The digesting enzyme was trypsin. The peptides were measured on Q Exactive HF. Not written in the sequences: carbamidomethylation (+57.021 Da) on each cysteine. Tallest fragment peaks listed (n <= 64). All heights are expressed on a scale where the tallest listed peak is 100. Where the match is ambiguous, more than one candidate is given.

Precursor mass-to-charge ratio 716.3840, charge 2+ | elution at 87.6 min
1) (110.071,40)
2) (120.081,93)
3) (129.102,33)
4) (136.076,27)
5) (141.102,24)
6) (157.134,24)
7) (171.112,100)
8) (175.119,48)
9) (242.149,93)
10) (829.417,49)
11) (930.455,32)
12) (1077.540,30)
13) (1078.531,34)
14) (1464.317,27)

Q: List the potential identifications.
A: IGAIFTPSFPPER - 99%

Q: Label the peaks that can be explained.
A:
  120.08 imm(F)
  171.11 b2
  175.12 y1
  242.15 b3
  829.42 y7
  930.46 y8
  1077.54 y9